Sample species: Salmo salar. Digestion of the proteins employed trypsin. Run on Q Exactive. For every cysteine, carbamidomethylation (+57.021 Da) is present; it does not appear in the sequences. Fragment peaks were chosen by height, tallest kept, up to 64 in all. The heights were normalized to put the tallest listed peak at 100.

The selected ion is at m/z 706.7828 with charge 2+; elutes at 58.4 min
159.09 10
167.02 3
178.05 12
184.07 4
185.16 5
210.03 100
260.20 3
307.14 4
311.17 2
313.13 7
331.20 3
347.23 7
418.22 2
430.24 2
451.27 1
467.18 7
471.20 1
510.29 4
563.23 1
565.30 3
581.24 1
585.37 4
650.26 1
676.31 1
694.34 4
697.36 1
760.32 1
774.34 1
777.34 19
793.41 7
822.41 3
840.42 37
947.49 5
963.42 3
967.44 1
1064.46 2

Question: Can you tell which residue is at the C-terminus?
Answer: K = lysine.

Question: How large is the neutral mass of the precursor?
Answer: 1411.551 Da, where the mass equals 2 times (m/z − 1.00728).

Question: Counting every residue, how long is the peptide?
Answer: Residue count: 11.

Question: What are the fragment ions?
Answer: 307.14 (y2); 467.18 (y3); 777.34 (y6); 963.42 (y7); 1064.46 (y8); 760.32 (y6-17); 159.09 (imm W)

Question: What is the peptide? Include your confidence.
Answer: MGCTWPNVCCK 0.99